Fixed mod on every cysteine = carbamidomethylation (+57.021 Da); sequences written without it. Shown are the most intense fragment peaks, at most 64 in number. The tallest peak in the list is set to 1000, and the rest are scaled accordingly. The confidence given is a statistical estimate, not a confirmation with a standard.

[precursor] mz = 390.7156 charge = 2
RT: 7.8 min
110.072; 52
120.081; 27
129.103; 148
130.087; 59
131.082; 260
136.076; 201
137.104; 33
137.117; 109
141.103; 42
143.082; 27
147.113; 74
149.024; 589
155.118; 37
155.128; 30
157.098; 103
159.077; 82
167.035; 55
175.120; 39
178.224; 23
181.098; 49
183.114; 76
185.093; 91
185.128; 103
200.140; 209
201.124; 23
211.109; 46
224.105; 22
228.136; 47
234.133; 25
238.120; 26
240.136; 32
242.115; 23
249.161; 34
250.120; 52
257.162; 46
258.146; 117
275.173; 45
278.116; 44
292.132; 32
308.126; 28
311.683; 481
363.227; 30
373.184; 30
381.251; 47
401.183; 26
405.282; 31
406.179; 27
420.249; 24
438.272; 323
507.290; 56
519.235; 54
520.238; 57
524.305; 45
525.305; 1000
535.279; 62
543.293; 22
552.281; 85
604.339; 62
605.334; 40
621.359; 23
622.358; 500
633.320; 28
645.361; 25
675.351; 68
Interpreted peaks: y1 (147.113) | y4 (438.272) | y5 (525.305) | y6 (622.358) | y6 2+ (311.683) | b2 (159.077) | y1-H2O (129.103) | y1-NH3 (130.087) | y5-H2O (507.290) | y6-NH3 (605.334) | b3-H2O (238.120) | a2 (131.082) | a3 (228.136) | internal SP-CO (157.098) | internal SP (185.093)
Matches:
1) ASPSPPPK, probability 0.95
Calculated monoisotopic mass: 779.4178 Da
Explained intensity: 52%
Cleavages seen: 4 of 7
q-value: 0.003
Source protein: Serine/arginine repetitive matrix protein 1 (SRRM1, Q8IYB3)
Position in protein: 625-632
Protein's organism: Homo sapiens
Measured neutral mass: 779.417 Da

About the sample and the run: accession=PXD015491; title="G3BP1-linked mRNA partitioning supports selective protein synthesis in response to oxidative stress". The sample was taken from Homo sapiens. Experimental condition: strain: PC-3; material: cells; extract: streptavidin pull-down of APEX-biotinylated proteins; silac mix: light empty-vector APEX control and heavy APEX-G3BP1. Digestion: trypsin. Measured on Orbitrap Fusion Lumos (HCD).